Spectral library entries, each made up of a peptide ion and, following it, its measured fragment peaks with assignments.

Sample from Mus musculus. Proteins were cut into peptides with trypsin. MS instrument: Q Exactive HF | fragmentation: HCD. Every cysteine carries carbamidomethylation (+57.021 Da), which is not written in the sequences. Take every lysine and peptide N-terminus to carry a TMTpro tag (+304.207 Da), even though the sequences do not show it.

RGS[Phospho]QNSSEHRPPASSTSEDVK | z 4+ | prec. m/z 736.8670
136.062[5] 147.113[6] 152.057[5] 175.119[5] 187.108[7]
189.087[6](internal ST) 217.082[5](internal SE) 222.157[5] 230.170[15] 231.162[8](b1²⁺)
232.177[4] 233.180[11] 245.675[4] 246.182[4] 277.141[4]
290.184[4] 291.180[5] 294.169[6](internal HR) 294.183[27](b3-H3PO4²⁺) 305.215[16](tag ion)
323.225[11] 332.109[6](internal SED) 344.215[7] 347.714[6] 353.182[4](internal PPAS)
358.212[11](b4-H3PO4²⁺) 388.288[14] 415.234[8](b5-H3PO4²⁺) 419.293[5] 444.753[4]
450.317[5] 451.320[100](y1) 461.316[4](b1) 464.222[6](b5²⁺) 501.310[4](b2-NH3)
550.389[54](y2) 566.787[14](b8-H3PO4²⁺) 575.792[4] 587.359[9](b3-H3PO4) 635.318[5](b9-H3PO4²⁺)
641.325[4] 649.995[5] 652.671[5] 664.331[4] 665.416[32](y3)
679.006[6] 685.342[4](b3) 692.357[8] 701.365[4] 703.615[4]
704.852[14] 705.371[10] 705.434[8] 707.869[10] 708.119[16]
708.370[10] 711.375[9](y11²⁺) 712.372[33](p-H3PO4⁴⁺) 712.622[36](p-H3PO4⁴⁺ isotope) 716.874[10]
717.126[14] 719.461[8] 728.023[8] 734.027[4] 754.685[4]
760.364[8] 766.366[28] 772.370[6] 772.703[11] 776.447[4](y4-H2O)
794.457[7](y4) 857.956[10](y13²⁺) 872.363[19] 872.439[5] 881.491[10](y5)
890.110[4] 891.447[6] 895.781[5] 896.115[11] 902.117[4]
965.989[4](y15²⁺) 969.497[5] 1000.496[4](y16-H2O²⁺) 1018.504[4] 1068.973[7]
1070.979[4] 1071.482[7] 1104.566[4] 1131.532[5] 1132.576[6](b8-H3PO4)
1140.041[9] 1149.046[35](b19-H3PO4²⁺) 1158.052[11] 1165.522[8] 1261.608[4]
1262.606[6] 1266.618[5] 1269.114[4] 1381.598[4] 1421.745[7](y11)
Confidence: very high, 99%

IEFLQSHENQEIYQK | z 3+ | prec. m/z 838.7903
120.081[12](imm(F)) 136.076[10](imm(Y)) 138.055[5] 173.150[4] 175.119[10]
179.093[8] 181.061[4] 197.103[15](internal SH-CO) 198.087[7] 199.072[5]
207.088[4](internal SH-H2O) 208.072[4] 222.157[4] 225.098[20](internal SH) 226.082[9]
230.170[30] 232.177[5] 233.180[12] 239.114[5](internal HE-CO) 241.082[7]
242.150[4](internal LQ) 243.109[7](internal NQ) 248.194[4] 249.098[8](internal HE-H2O) 258.109[5](internal QE)
267.109[10](internal HE) 292.129[5](internal YQ) 305.214[45](tag ion) 322.178[7] 322.241[4]
323.225[24] 336.130[7](internal SHE-H2O) 337.114[5] 338.098[4] 354.141[14](internal SHE)
355.125[4] 363.141[7](internal HEN-H2O) 372.152[9](internal ENQ) 381.152[6](internal HEN) 388.288[32]
390.304[21](a1) 404.251[6] 418.299[49](b1) 450.317[5] 451.320[100](y1)
465.173[4] 468.184[4](internal SHEN) 509.210[4](internal HENQ) 519.347[5](a2) 520.341[7]
546.339[4] 547.341[62](b2) 548.373[7] 557.323[4] 561.369[7](y2-H2O)
562.352[25](y2-NH3) 564.404[4] 566.328[15] 571.320[13](b7-H2O²⁺) 579.379[34](y2)
580.326[10](b7²⁺) 596.244[6] 630.849[8] 638.252[5] 644.847[27](b8²⁺)
666.415[16](a3) 679.357[5] 680.445[4] 687.870[5] 692.863[8](b9-H2O²⁺)
693.356[5](b9-NH3²⁺) 693.404[6] 694.410[94](b3) 701.374[4] 701.869[22](b9²⁺)
710.382[11] 742.443[70](y3) 757.385[7](b10-NH3²⁺) 765.898[14](b10²⁺) 779.499[13](a4)
806.491[4] 807.494[59](b4) 807.911[5] 821.412[5](b11-H2O²⁺) 821.906[7](b11-NH3²⁺)
824.521[12] 830.417[13](b11²⁺) 855.526[19](y4) 878.448[4](b12-NH3²⁺) 886.958[4](b12²⁺)
907.557[5](a5) 935.553[52](b5) 984.569[9](y5) 994.589[4](a6) 1004.574[28](b6-H2O)
1022.585[37](b6) 1095.599[4](y6-NH3) 1112.625[5](y6) 1131.649[4] 1226.668[5](y7)
Confidence: very high, 99%

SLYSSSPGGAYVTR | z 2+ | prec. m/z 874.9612
136.062[4] 136.076[11](imm(Y)) 155.082[5] 157.108[4](y1-H2O) 158.092[6](y1-NH3)
167.082[4] 167.118[3] 173.150[4] 175.119[33](y1) 195.113[4]
212.103[11](internal PGG) 216.098[3] 230.170[18] 233.180[3] 255.145[7]
259.140[7](y2-NH3) 266.150[5] 283.140[10](internal PGGA) 305.214[14](tag ion) 323.225[7]
362.236[4] 364.251[9](a1) 371.240[8] 374.236[8] 375.234[4](y3)
388.288[4] 392.246[37](b1) 418.208[7] 419.294[4] 446.203[11](internal PGGAY)
451.320[7] 461.316[4] 477.336[4](a2) 482.768[6] 487.320[4](b2-H2O)
505.330[14](b2) 517.277[6] 528.246[5] 538.299[4](y4) 545.272[7](internal PGGAYV)
575.394[7] 604.338[3] 640.399[6](a3) 650.387[3](b3-H2O) 668.394[12](b3)
698.422[3] 698.915[8] 704.345[4] 707.428[25] 711.414[4]
716.433[18] 719.433[3] 719.925[15] 728.438[13] 728.931[19]
737.445[18] 746.447[4] 755.423[6](b4) 760.395[3] 761.402[3]
777.427[4] 803.403[5](y8-NH3) 820.432[15](y8) 821.433[17] 825.450[3]
842.458[3](b5) 843.461[4] 857.470[3] 907.463[5](y9) 908.468[5](y9 isotope)
911.480[5](b6-H2O) 929.492[6](b6) 947.504[3] 948.507[4] 964.528[4]
965.534[5] 994.495[4](y10) 995.502[6] 1063.510[3](y11-H2O) 1064.514[4](y11-H2O isotope)
1081.528[8](y11) 1082.530[15] 1212.626[3] 1244.585[6](y12) 1245.592[17]
1358.677[12] 1445.711[7] 1502.737[4] 1520.753[9] 1559.768[3]
1564.792[7] 1575.774[4] 1576.782[15] 1577.778[25] 1588.785[6]
1589.777[7] 1592.792[13] 1593.794[25] 1594.799[100] 1623.796[5]
Confidence: very high, 99%